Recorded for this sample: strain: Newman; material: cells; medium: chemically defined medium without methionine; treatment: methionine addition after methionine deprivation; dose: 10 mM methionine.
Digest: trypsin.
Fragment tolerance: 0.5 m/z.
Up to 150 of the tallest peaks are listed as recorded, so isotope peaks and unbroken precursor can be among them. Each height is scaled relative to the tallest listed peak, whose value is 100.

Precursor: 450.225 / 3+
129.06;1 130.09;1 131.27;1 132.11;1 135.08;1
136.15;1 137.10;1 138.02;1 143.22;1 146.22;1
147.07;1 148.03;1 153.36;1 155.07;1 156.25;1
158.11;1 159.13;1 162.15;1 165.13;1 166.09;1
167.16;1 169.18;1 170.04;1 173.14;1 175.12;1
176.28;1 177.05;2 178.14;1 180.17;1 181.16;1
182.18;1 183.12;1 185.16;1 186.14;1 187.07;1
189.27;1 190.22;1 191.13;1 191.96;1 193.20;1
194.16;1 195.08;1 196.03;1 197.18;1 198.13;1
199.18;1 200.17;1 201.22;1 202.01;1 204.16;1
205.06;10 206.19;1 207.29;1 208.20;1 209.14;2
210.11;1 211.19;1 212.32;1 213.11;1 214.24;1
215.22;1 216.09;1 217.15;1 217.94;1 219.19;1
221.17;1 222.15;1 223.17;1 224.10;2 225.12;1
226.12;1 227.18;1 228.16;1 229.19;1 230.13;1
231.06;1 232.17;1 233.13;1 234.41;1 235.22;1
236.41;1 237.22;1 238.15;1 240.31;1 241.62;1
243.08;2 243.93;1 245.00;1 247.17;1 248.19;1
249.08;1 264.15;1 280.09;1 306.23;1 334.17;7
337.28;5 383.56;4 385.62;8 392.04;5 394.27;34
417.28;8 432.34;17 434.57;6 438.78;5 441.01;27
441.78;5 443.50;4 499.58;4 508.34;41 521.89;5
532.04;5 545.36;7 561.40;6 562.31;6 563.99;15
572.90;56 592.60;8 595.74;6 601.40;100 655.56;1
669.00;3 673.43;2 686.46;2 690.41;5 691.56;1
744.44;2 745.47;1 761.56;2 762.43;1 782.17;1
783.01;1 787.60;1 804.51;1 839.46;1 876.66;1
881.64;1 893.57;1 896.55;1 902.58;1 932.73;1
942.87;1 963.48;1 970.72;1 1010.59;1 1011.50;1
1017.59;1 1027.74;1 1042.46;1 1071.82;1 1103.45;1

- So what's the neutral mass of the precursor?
  That works out to 1347.653 Da: (m/z − 1.00728) × 3.

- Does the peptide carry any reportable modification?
  No modifications to list.

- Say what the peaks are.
  b2 205.06, b3 334.17, y5^2 337.28, y6^2 394.27, y3 417.28, y8^2 508.34, y4 545.36, b5 562.31, y9-H2O^2 563.99, y9^2 572.90, y10-H2O^2 592.60, y10^2 601.40, y5 673.43

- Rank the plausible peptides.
  FGELDNKQNQR [99%]

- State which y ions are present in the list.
  y3, y4, y5, y6, y8, y9 and y10.

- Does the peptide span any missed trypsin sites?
  Missed sites: 1, after K7.

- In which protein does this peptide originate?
  Phosphoribosylformylglycinamidine synthase subunit PurL (purL, A6QFS7), residues 139 to 149.

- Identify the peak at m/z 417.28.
  Identity of m/z 417.28: y3 - the last 3 residues (NQR), charge 1+.